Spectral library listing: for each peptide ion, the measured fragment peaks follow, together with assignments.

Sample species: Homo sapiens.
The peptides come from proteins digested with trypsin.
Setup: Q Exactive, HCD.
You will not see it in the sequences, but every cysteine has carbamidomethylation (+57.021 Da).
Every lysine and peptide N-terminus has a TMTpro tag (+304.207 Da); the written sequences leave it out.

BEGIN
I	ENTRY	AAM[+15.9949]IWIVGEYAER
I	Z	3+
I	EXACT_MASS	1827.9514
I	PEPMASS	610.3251
101.071 / 3
102.055 / 4 immonium E
110.072 / 15
112.087 / 3 immonium R-NH3
115.087 / 3
116.071 / 4
120.081 / 10
136.076 / 21 immonium Y
141.102 / 3
157.097 / 3 int VG
158.092 / 5 y1-NH3
159.092 / 100 immonium W
175.119 / 24 y1
185.165 / 5
187.072 / 4 int GE
187.087 / 7
201.087 / 3 int AE
227.103 / 3
230.170 / 6
233.180 / 3
235.108 / 3 int YA
255.149 / 3
269.124 / 4
272.176 / 8 int IW-CO
286.139 / 5 int VGE
287.135 / 4 y2-NH3
297.665 / 15
300.170 / 3 int IW
305.214 / 8 whole tag
308.211 / 4
348.256 / 3 a1
350.134 / 7 int GEY
358.172 / 5 y3-NH3
375.198 / 3 y3
376.251 / 14 b1
404.283 / 4
415.248 / 10
418.298 / 5
421.172 / 3 int GEYA
447.248 / 7
447.288 / 51 b2
451.320 / 10
475.320 / 8
502.331 / 3
508.341 / 3
521.236 / 4 y4-NH3
530.326 / 18 b3-CH4SO
538.262 / 13 y4
564.404 / 3
593.321 / 4
594.324 / 64 b3
597.335 / 5
615.414 / 4
643.410 / 9 b4-CH4SO
667.305 / 5 y5
679.414 / 10 a4
680.405 / 3
707.408 / 42 b4
724.326 / 35 y6
823.394 / 38 y7
893.488 / 5 b5
936.478 / 19 y8
1078.624 / 3
1122.561 / 4 y9
END
Reliability: 99%

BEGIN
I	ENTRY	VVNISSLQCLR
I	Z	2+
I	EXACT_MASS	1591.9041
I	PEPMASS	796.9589
101.071 / 3 immonium Q
110.071 / 8
120.081 / 5
136.075 / 10
155.070 / 6
158.092 / 3 y1-NH3
159.081 / 3
159.088 / 3
175.119 / 19 y1
182.081 / 3
183.149 / 3
187.071 / 3
201.123 / 3
212.103 / 6
214.118 / 4
230.170 / 5
233.165 / 5
233.180 / 8
242.113 / 2
246.126 / 3
261.159 / 4
271.176 / 3 y2-NH3
288.202 / 4 y2
305.214 / 15 whole tag
311.170 / 3
321.208 / 3
323.225 / 5
365.742 / 2
374.236 / 3
376.287 / 14 a1
404.282 / 23 b1
431.206 / 5 y3-NH3
448.233 / 3 y3
451.319 / 12
503.350 / 6 b2
550.387 / 5
552.367 / 4
559.265 / 3 y4-NH3
576.291 / 3 y4
617.393 / 12 b3
651.435 / 5
689.377 / 2 y5
702.484 / 3 a4
730.478 / 5 b4
776.405 / 5 y6
817.509 / 3 b5
860.554 / 3
863.438 / 9 y7
886.531 / 4 b6-H2O
904.542 / 3 b6
976.524 / 4 y8
1073.540 / 3 y9-NH3
1090.565 / 11 y9
1189.635 / 17 y10
1288.703 / 4
1340.758 / 3
1360.739 / 6
1413.765 / 4
1414.749 / 16
1431.773 / 100
1435.782 / 6
1436.786 / 8
1437.790 / 10
1459.771 / 6
END
Reliability: 99%

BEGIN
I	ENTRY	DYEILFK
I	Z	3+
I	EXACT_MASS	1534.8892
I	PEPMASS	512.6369
102.055 / 11 immonium E
103.055 / 2
120.081 / 51 immonium F
136.076 / 7 immonium Y
199.180 / 2
230.170 / 9
233.165 / 4
233.180 / 3
251.068 / 3
299.697 / 2 y2++
305.214 / 7 whole tag
348.257 / 1
349.204 / 1
388.288 / 2
419.236 / 1
420.241 / 32 b1
434.293 / 1 y1-NH3
450.317 / 3
451.320 / 49 y1
452.283 / 2
495.213 / 2
555.309 / 7 a2
583.304 / 29 b2
597.384 / 2
598.388 / 43 y2
615.346 / 1
683.348 / 1
684.352 / 23 a3
711.345 / 4
711.472 / 8 y3
712.347 / 100 b3
779.424 / 1
797.437 / 9 a4
824.431 / 1
825.431 / 21 b4
938.516 / 2 b5
END
Reliability: 99%

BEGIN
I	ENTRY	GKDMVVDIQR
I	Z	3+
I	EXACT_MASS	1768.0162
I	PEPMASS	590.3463
101.071 / 5 immonium Q
110.072 / 23
112.087 / 7 immonium R-NH3
115.050 / 5
115.087 / 5
116.071 / 7
120.081 / 4
136.076 / 20
158.092 / 7 y1-NH3
175.119 / 55 y1
201.123 / 5
230.170 / 23
232.177 / 5
233.180 / 9
242.150 / 6
249.071 / 6
268.140 / 5
269.124 / 7
286.151 / 10 y2-NH3
303.177 / 7 y2
305.214 / 16 whole tag
376.288 / 4
388.288 / 8
390.176 / 5
399.235 / 5 y3-NH3
404.283 / 10
416.261 / 100 y3
419.258 / 5
451.320 / 14
455.286 / 18 b3++
461.325 / 5
468.278 / 6
518.836 / 22
520.806 / 13 b4++
531.289 / 8 y4
548.373 / 35
570.340 / 13 b5++
592.352 / 4
592.854 / 5
630.355 / 7 y5
632.395 / 18
677.389 / 17 b7++
729.424 / 5 y6
804.448 / 6
804.947 / 15
805.448 / 16
806.954 / 10
807.455 / 16
860.465 / 40 y7
975.489 / 5 y8
1193.639 / 5
1197.644 / 4
1198.648 / 5
1430.728 / 5
1431.727 / 6
1439.757 / 5
1441.761 / 5
1446.747 / 11
1448.750 / 29
1452.768 / 15
1454.779 / 7
1456.782 / 14
1458.782 / 16
1460.785 / 10
END
Reliability: 99%

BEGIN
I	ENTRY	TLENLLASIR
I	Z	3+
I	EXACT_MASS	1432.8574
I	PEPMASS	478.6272
101.060 / 10
102.055 / 20 immonium E
104.071 / 12
107.086 / 9
109.065 / 21
109.102 / 8
111.045 / 13
111.081 / 11
113.060 / 13
115.076 / 14
119.086 / 7
120.081 / 23
121.102 / 8
122.081 / 8
123.081 / 41
125.060 / 10
136.076 / 50
137.096 / 11
139.076 / 16
141.091 / 8
151.076 / 10
153.055 / 10
153.091 / 11
158.093 / 14 y1-NH3
161.091 / 13
165.091 / 7
167.071 / 9
169.086 / 19
173.128 / 17 int SI-CO
175.119 / 50 y1
184.050 / 7
195.102 / 7
200.139 / 10
201.123 / 13 int SI
226.083 / 9
230.170 / 7
233.093 / 9
261.088 / 7
271.177 / 12 y2-NH3
278.114 / 15
294.145 / 8
305.214 / 18 whole tag
321.209 / 14
358.209 / 10 y3-NH3
375.236 / 22 y3
378.268 / 7 a1
388.252 / 14
390.303 / 7
406.263 / 50 b1
418.298 / 24
446.273 / 100 y4
451.321 / 27
501.336 / 12 b2-H2O
517.368 / 14
519.347 / 54 b2
559.357 / 69 y5
564.404 / 7
565.406 / 10
620.395 / 7 a3
648.390 / 51 b3
672.441 / 8 y6
734.436 / 10 a4
762.433 / 61 b4
786.482 / 8 y7
END
Reliability: 99%

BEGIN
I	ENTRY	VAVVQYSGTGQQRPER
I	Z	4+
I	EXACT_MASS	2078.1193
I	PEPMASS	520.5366
101.071 / 23 immonium Q
102.055 / 4 immonium E
110.072 / 33
112.087 / 7 immonium R-NH3
113.071 / 4
117.103 / 5
119.049 / 5
120.081 / 7
136.076 / 60 immonium Y
158.092 / 5 y1-NH3
167.055 / 4
175.119 / 40 y1
223.108 / 6
228.134 / 7 int VQ
230.170 / 9
233.180 / 5
240.098 / 5
246.124 / 7
247.108 / 10
264.134 / 6
299.061 / 6
305.214 / 26 whole tag
323.225 / 6
376.288 / 12 a1
384.187 / 6 y3-NH3
388.288 / 10
401.214 / 22 y3
404.283 / 47 b1
434.257 / 9
435.731 / 5 y7++
447.326 / 4 a2
451.320 / 27
461.304 / 13
468.278 / 15
474.316 / 6
475.320 / 100 b2
485.303 / 6
486.254 / 4 y8++
492.347 / 5
493.294 / 4
502.373 / 4
514.765 / 17 y9++
540.289 / 6 y4-NH3
546.393 / 13 a3
549.277 / 4 y10-H2O++
558.281 / 32 y10++
562.351 / 7
573.383 / 4
574.388 / 89 b3
579.379 / 9
596.336 / 12
639.812 / 36 y11++
668.346 / 7 y5-NH3
673.457 / 18 b4
694.837 / 5 y12-H2O++
695.328 / 13 y12-NH3++
703.842 / 8 y12++
724.395 / 6
793.416 / 4
801.514 / 8 b5
853.428 / 12 y7-NH3
959.456 / 5
1011.494 / 6 y9-NH3
1098.533 / 7 y10-NH3
END
Reliability: 99%